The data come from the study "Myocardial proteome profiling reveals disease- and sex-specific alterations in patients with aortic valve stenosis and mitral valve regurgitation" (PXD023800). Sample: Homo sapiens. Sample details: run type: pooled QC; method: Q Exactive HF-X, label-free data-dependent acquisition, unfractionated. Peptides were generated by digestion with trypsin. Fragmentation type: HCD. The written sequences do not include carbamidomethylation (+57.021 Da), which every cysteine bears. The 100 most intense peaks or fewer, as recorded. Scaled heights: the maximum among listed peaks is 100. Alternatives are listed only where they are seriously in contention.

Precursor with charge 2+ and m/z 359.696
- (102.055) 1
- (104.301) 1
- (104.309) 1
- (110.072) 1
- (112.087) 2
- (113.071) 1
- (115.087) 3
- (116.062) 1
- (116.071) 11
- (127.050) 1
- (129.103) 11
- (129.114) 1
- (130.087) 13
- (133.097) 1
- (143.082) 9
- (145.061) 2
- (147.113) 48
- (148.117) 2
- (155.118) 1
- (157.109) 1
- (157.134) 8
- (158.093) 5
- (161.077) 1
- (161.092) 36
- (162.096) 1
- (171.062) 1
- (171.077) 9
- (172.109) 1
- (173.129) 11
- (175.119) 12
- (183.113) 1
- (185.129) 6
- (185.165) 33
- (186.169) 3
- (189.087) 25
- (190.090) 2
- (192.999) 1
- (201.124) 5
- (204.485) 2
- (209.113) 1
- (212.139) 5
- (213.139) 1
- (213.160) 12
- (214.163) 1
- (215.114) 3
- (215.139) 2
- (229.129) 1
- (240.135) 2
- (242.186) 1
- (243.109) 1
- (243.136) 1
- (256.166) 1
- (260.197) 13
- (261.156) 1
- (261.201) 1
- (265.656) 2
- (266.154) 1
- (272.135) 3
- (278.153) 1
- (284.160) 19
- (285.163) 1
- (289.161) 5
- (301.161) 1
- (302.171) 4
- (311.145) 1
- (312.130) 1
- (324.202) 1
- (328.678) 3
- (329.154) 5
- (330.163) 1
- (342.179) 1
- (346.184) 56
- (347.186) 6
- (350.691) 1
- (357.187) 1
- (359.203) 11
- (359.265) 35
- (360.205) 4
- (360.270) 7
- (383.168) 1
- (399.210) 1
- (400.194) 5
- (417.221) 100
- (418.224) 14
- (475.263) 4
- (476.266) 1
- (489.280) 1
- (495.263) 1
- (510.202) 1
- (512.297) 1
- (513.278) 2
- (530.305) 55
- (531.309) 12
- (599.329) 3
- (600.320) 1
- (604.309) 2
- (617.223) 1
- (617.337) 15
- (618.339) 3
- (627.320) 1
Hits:
  TSLAGGGR (very high)
Chemical formula: C28H51N11O11 | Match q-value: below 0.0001 | From protein: Myosin-binding protein C, cardiac-type (MYBPC3, Q14896) | Species: Homo sapiens
What each peak is: 112.087 is immonium R-NH3 | 129.114 is immonium R | 157.109 is y1-H2O | 157.134 is int. LA-CO | 158.093 is y1-NH3 | 161.092 is a2 | 162.096 is a2 13C | 171.077 is b2-H2O | 173.129 is int. SL-CO | 175.119 is y1 | 183.113 is int. SL-H2O | 185.129 is int. LA | 189.087 is b2 | 190.090 is b2 13C | 201.124 is int. SL | 209.113 is y5^2 | 215.114 is y2-NH3 | 243.109 is int. AGGG | 265.656 is y6^2 | 272.135 is y3-NH3 | 284.160 is b3-H2O | 285.163 is b3-H2O 13C | 289.161 is y3 | 302.171 is b3 | 329.154 is y4-NH3 | 346.184 is y4 | 347.186 is y4 13C | 350.691 is parent-H2O^2 | 400.194 is y5-NH3 | 417.221 is y5 | 418.224 is y5 13C | 513.278 is y6-NH3 | 530.305 is y6 | 531.309 is y6 13C | 599.329 is y7-H2O | 617.337 is y7 | 618.339 is y7 13C